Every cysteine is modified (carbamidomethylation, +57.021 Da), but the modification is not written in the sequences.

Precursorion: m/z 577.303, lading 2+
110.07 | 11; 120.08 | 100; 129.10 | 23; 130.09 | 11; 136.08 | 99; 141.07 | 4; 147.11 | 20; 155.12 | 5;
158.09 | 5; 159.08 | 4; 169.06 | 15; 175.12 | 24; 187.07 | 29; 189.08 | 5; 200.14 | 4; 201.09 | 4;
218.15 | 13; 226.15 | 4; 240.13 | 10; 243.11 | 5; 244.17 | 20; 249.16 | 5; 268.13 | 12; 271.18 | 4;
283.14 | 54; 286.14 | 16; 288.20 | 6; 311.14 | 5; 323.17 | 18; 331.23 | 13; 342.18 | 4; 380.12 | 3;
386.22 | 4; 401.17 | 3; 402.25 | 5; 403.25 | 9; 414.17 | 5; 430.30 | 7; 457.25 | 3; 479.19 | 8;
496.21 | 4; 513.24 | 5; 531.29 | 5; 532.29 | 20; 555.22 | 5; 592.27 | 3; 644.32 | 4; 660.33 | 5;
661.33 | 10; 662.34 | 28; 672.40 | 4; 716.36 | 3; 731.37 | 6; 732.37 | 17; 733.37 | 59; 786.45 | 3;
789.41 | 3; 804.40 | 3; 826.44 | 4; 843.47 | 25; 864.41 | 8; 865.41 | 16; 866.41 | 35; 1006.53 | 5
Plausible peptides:
1. FYGNNQVLAK (0.99)
Formula: C53H80N14O15
Monoisotopic mass: 1152.5928 Da
Bond coverage: 8 of 9
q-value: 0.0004
Order taken from the database: N5-Q6
Identified fragments: 120.08 F immonium | 136.08 Y immonium | 283.14 a2 | 843.47 y8 | 129.10 y1-18 | 147.11 y1 | 218.15 y2 | 331.23 y3 | 130.09 y1-17 | 430.30 y4 | 243.11 int NQ | 311.14 b2 | 414.17 int GNNQ | 1006.53 y9 | 200.14 y2-18 | 826.44 y8-17 | 342.18 int NQV | 672.40 y6 | 786.45 y7

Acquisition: The study's record names Spodoptera frugiperda and Trichoplusia ni. The sample: strain: Sf21; material: cells; extract: tryptic peptides, high pH reversed-phase prefractionated; method: MaxQuant Andromeda peak list, HCD FTMS. The protein sample was treated with trypsin for digestion. Charge deconvolution was applied to those fragments whose charge was readable.